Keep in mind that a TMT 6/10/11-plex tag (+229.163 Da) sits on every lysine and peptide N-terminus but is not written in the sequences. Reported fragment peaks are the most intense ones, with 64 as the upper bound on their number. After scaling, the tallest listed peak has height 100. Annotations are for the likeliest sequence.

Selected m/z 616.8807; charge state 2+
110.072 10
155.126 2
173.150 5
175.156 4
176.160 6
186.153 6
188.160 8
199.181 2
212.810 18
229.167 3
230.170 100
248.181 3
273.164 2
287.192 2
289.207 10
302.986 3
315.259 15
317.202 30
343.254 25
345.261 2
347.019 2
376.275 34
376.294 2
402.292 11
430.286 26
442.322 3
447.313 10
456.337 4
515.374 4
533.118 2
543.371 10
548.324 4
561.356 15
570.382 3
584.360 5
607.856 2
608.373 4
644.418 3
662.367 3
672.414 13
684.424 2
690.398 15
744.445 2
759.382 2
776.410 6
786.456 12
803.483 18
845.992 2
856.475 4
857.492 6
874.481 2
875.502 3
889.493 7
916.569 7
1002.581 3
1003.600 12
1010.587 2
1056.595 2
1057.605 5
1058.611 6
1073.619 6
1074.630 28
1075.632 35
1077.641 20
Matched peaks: tag ion at 230.170, y1 at 376.275, b1 at 317.202, b2 at 430.286, y5 at 803.483, y3 at 561.356, y4 at 690.398, b4 at 672.414, b5 at 786.456, a2 at 402.292, a1 at 289.207, b3 at 543.371, y2 at 447.313, y6 at 916.569, b6 at 857.492, precursor-NH3²⁺ at 608.373, a3 at 515.374, a4 at 644.418
Putative peptide: SIIENAK
Confidence: 0.99
Elemental formula: C49[13C]8H99N11[15N]2O16
Calculated mass: 1231.7542 Da
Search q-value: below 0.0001
Precursor neutral mass: 1231.747 Da
Likely interfering peptide: LLNNGDK, 2+, precursor 616.37. Ions: b2 at 456.337, y3 at 548.324, b3 at 570.382, y4 at 662.367, b4 at 684.424, y5 at 776.410, b6 at 856.475, y6 at 889.493

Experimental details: This sample is of Equus caballus origin. Conditions of this sample: strain: Warmblood; material: gluteus medius muscle; mixed groups: myofibrillar myopathy and control horses in one TMT10 set; extract: RIPA buffer protein extract, tryptic peptides. The proteins underwent trypsin digestion. Spectra were acquired on Q Exactive HF.